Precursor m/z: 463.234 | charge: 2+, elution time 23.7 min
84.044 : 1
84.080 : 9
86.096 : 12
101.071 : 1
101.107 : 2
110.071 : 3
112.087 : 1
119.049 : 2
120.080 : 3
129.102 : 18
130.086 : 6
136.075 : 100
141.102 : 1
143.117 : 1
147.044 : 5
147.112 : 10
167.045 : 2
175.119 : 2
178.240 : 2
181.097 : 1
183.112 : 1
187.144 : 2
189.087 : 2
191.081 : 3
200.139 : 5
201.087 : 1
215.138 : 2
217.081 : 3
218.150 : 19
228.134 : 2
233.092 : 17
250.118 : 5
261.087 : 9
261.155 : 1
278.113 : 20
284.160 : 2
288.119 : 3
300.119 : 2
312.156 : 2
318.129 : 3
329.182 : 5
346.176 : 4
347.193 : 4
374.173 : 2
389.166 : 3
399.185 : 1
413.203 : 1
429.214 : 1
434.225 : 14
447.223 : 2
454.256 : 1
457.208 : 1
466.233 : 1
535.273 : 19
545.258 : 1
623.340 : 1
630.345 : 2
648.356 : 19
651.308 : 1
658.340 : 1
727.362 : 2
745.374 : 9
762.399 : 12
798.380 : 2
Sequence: YNLTSEAK - 99%
PTMs: none
Explained intensity: 82%
Bond coverage: 7 of 7
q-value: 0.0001
Observed mass: 924.453 Da
Assigned peaks: 84.04: immonium E-18, 84.08: immonium K-17, 86.10: immonium L/I, 101.11: immonium K, 129.10: y1-18, 130.09: y1-17, 136.08: immonium Y, 147.11: y1, 187.14: int. LT-28, 189.09: int. TS, 200.14: y2-18, 201.09: int. EA, 215.14: int. LT, 217.08: int. SE, 218.15: y2, 228.13: int. NL, 250.12: a2, 261.09: b2-17, 278.11: b2, 288.12: int. SEA, 300.12: int. TSE-18, 318.13: int. TSE, 329.18: y3-18, 347.19: y3, 374.17: b3-17, 389.17: int. TSEA, 434.23: y4, 535.27: y5, 630.35: y6-18, 648.36: y6, 745.37: y7-17, 762.40: y7

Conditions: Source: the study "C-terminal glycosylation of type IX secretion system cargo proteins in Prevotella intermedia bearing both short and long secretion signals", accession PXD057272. Organism(s): Prevotella intermedia ATCC 25611 = DSM 20706. Sample details: strain: ATCC 25611; medium: brain-heart infusion and tryptic soy broth with hemin, vitamin K and cysteine; time: 24 h growth. Enzyme: trypsin. The measurements were made on Orbitrap Fusion Lumos.